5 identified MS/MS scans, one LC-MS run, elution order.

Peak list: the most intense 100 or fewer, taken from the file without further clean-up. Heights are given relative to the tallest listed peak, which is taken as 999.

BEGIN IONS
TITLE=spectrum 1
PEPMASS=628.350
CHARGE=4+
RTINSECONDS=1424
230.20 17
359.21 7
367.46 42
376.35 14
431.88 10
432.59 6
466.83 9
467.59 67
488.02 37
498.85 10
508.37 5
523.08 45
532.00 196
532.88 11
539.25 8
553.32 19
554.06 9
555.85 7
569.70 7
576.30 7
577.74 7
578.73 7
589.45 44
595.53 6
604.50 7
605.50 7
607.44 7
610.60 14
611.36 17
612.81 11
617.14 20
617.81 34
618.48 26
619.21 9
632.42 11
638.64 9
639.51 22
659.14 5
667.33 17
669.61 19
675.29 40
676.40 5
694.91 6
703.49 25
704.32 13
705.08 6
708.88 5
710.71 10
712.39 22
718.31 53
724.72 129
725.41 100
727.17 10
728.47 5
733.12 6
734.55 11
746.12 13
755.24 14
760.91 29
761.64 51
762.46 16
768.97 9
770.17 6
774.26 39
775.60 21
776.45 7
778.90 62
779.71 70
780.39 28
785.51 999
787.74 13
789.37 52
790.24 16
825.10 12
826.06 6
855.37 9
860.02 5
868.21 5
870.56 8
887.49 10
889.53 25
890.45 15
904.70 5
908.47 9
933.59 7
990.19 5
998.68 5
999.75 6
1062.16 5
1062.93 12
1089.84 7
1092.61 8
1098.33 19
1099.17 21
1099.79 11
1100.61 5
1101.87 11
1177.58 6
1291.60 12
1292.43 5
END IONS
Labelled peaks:
- y2^2+, 367.46
- y4^2+, 467.59
- y5^2+, 532.00
- b3, 617.14
- b6^2+, 617.81
- y11^3+, 675.29
- y8^2+, 703.49
- y12^3+, 718.31
- b8^2+, 724.72
- b9-H2O^2+, 780.39
- b9^2+, 789.37
- b11^2+, 889.53
First choice: [+229.1629]-EEEK[+229.1629]MEVDEAEK[+229.1629]K[+229.1629] (99%)
Chemical formula: C97[13C]16H188N20[15N]4O36S | Cleavages seen: 8 of 12 | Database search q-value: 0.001

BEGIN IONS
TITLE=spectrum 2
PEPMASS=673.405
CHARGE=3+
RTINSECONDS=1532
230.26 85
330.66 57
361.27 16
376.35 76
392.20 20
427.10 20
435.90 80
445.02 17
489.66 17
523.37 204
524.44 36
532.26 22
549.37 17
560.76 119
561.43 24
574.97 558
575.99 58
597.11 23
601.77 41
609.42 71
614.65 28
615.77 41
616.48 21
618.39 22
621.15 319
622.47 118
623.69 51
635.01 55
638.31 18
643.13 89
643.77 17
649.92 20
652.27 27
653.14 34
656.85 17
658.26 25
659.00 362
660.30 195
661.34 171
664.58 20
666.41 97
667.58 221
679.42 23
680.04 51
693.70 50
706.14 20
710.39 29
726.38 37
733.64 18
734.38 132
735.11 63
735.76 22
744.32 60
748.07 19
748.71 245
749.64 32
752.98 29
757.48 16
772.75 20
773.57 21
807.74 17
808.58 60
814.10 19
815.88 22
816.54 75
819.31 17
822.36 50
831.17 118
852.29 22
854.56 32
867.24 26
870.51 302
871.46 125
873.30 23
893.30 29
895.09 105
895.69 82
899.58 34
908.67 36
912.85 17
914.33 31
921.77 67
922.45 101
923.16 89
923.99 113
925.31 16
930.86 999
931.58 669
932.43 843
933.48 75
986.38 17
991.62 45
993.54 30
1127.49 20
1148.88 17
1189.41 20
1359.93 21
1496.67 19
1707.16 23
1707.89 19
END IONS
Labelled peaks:
- y3^2+, 330.66
- y1, 376.35
- y5^2+, 435.90
- y2, 523.37
- y2 isotope, 524.44
- b4, 532.26
- b8^2+, 574.97
- y7^2+, 643.13
- y3, 660.30
- prec-H2O^3+, 667.58
- b10^2+, 680.04
- y8^2+, 693.70
- b6, 734.38
- b11^2+, 748.71
- y4, 773.57
- y11^2+, 815.88
- y5, 870.51
- y5 isotope, 871.46
First choice: [+229.1629]-GTGSTTGK[+229.1629]PLHFK[+229.1629] (99%)
Chemical formula: C83[13C]12H155N20[15N]3O24 | Cleavages seen: 9 of 12 | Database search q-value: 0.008

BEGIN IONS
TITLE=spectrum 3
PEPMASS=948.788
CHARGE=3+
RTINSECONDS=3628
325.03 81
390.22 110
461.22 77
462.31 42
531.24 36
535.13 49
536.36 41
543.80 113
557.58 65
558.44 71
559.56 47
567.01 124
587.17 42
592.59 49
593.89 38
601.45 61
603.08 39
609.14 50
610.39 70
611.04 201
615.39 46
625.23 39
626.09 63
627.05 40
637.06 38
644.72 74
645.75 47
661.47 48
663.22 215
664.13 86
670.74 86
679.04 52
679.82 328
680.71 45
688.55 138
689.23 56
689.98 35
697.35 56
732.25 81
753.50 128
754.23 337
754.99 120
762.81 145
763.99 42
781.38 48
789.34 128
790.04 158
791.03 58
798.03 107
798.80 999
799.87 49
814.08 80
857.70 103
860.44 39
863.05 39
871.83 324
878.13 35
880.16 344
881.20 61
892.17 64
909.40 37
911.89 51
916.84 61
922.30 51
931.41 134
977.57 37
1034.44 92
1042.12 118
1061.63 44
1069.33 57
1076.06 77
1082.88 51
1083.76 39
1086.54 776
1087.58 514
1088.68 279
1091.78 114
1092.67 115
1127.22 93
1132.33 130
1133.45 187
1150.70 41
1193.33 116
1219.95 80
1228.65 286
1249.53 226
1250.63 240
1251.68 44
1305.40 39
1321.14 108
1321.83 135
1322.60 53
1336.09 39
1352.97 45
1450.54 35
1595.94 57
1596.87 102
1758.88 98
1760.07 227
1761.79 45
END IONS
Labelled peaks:
- y3, 390.22
- y4, 461.22
- y10^2+, 543.80
- y11^2+, 625.23
- y6, 663.22
- y6 isotope, 664.13
- b12^2+, 697.35
- b5, 732.25
- b13-H2O^2+, 754.23
- b13^2+, 762.81
- b14-H2O^2+, 789.34
- b14^2+, 798.80
- b15^2+, 880.16
- b18^2+, 1042.12
- y10, 1086.54
- y10 isotope, 1087.58
- b19^2+, 1091.78
- b20^2+, 1127.22
- b9, 1132.33
- y11, 1249.53
- b15, 1758.88
First choice: [+229.1629]-TNSAENNTASSSMAYPNLVAMASQR (99%)
Chemical formula: C113[13C]4H191N34[15N]O43S2 | Cleavages seen: 11 of 24 | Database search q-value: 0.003

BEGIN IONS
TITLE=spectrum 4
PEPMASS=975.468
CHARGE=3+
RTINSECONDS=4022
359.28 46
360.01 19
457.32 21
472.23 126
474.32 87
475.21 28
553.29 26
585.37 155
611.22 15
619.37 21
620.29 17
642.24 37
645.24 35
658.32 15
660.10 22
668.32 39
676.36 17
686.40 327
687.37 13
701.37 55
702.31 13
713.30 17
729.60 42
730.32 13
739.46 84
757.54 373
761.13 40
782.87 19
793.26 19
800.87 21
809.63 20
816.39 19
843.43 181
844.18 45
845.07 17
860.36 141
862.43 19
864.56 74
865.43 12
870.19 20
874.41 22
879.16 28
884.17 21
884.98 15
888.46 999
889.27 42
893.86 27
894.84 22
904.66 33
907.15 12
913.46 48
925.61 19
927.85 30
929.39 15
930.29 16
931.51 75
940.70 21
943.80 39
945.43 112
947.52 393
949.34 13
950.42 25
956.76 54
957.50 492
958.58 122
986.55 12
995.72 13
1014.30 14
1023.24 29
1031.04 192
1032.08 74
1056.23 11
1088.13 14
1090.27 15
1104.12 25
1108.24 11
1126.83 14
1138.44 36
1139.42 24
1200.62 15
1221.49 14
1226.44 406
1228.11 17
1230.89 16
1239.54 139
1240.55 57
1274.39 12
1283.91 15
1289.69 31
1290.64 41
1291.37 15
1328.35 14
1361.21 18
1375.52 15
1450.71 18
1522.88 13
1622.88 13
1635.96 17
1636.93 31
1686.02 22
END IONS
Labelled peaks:
- y3, 359.28
- b3, 457.32
- y4, 474.32
- y4 isotope, 475.21
- y9^2+, 553.29
- y6, 701.37
- y6 isotope, 702.31
- y15^2+, 843.43
- y7, 864.56
- y7 isotope, 865.43
- b18^2+, 1031.04
- b9, 1138.44
- b9 isotope, 1139.42
- b21^2+, 1226.44
- b10, 1239.54
- b10 isotope, 1240.55
- y11, 1289.69
- b12, 1450.71
- y15, 1686.02
First choice: [+229.1629]-GAVFEGC[+57.0215]GMTPNANPSQIYNIDPSR (99%)
Chemical formula: C122[13C]4H195N34[15N]O41S2 | Cleavages seen: 10 of 24 | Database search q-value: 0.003

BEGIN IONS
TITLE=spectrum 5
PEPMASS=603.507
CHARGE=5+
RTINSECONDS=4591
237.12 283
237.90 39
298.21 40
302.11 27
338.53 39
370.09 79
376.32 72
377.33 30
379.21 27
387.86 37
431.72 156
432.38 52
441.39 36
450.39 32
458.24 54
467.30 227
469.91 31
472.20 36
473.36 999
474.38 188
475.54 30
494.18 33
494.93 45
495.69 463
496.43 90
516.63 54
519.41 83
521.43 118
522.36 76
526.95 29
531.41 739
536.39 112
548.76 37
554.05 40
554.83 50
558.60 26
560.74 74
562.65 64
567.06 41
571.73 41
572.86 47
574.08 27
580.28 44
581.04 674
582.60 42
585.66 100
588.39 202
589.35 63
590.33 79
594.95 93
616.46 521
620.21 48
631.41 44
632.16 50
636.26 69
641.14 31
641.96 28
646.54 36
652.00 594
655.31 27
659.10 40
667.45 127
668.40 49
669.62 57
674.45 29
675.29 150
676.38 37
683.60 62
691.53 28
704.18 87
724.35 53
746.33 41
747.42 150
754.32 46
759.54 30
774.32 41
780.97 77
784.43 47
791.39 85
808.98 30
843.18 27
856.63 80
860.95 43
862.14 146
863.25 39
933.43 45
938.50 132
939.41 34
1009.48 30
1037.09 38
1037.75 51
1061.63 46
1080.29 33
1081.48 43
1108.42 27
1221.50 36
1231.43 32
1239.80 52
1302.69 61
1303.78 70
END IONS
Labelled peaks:
- y2^2+, 237.12
- y1, 376.32
- b6^2+, 431.72
- b7^2+, 467.30
- y2, 473.36
- y2 isotope, 474.38
- b8^2+, 495.69
- b9^2+, 531.41
- y8^2+, 536.39
- b10^2+, 581.04
- y3, 588.39
- y3 isotope, 589.35
- b11^2+, 616.46
- b12^2+, 652.00
- y10^2+, 667.45
- y4, 675.29
- b15^2+, 784.43
- b5, 791.39
- y14^2+, 856.63
- b7, 933.43
- b9, 1061.63
- b12, 1302.69
First choice: [+229.1629]-DTDDDAAGAVAAPPAIDFPAEVSDPK[+229.1629] (99%)
Chemical formula: C126[13C]8H207N29[15N]2O47 | Cleavages seen: 15 of 25 | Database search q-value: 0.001

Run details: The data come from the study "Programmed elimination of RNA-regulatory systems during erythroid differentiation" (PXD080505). The study covers Homo sapiens and Mus musculus. Sample conditions: material: sorted blood reticulocytes; method: TMT multiplexed, SPS-MS3 with FAIMS; fraction: BPRP fraction 05. The digesting enzyme was trypsin. Fragment ions were generated by CID. The fragment scans are low resolution (about ±0.5 m/z).